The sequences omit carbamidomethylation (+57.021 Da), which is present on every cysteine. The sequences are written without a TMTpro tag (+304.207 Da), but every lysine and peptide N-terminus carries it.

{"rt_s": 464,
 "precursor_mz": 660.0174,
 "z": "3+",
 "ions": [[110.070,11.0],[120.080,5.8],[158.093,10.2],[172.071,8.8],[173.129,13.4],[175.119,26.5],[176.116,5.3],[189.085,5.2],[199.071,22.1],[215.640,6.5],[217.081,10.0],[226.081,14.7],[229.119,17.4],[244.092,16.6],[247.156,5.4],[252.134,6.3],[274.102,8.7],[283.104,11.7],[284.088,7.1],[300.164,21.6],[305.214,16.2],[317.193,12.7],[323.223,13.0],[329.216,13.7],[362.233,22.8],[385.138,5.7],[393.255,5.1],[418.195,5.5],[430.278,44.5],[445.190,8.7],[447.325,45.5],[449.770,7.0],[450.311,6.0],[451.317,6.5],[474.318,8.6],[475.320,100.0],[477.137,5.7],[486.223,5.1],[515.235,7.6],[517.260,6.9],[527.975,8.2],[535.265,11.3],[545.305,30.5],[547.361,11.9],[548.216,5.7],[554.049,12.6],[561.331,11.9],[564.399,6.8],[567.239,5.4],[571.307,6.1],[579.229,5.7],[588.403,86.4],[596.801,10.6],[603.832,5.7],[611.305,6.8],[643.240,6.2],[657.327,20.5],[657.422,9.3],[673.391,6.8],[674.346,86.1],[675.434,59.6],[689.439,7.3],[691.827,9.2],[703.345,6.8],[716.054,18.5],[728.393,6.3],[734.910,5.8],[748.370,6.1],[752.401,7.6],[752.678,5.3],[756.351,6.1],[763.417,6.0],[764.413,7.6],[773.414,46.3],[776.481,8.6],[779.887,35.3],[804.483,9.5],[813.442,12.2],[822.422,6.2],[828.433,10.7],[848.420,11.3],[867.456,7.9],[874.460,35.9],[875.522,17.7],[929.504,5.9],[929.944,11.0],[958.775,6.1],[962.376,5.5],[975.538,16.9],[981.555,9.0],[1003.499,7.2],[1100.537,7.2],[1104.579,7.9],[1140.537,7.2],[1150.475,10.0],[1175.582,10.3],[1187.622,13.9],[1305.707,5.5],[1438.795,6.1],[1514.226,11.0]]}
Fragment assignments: 175.119 [y_1], 317.193 [y_3], 430.278 [y_4], 215.640 [y_4 2+], 545.305 [y_5], 674.346 [y_6], 773.414 [y_7], 874.460 [y_8], 1003.499 [y_9], 362.233 [b_1], 475.320 [b_2], 588.403 [b_3], 675.434 [b_4], 804.483 [b_5], 975.538 [b_7], 1104.579 [b_8], 158.093 [y_1-NH3], 300.164 [y_3-NH3], 657.327 [y_6-NH3], 1100.537 [y_10-NH3], 657.422 [b_4-H2O], 1187.622 [b_9-H2O], 447.325 [a_2], 776.481 [a_5], 172.071 [internal GN], 189.085 [internal SE-CO], 199.071 [internal SE-H2O], 217.081 [internal SE], 226.081 [internal NE-H2O], 229.119 [internal VE], 244.092 [internal NE], 274.102 [internal SEG], 445.190 [internal TVED], 305.214 [cleaved tag]
Top candidate: GIISEGNETVEDIAAR [99%]
Elemental formula: C77[13C]7H141N21[15N]2O31; Matched intensity: 60%; Peptide ends: one end was not made by the enzyme; Order not shown by the fragments: G6-N7

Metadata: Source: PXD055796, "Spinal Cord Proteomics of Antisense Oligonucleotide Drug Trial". Sample: Homo sapiens. The digest was prepared with trypsin. The peptide ions were fragmented by HCD; the mass spectrometer was Orbitrap Astral.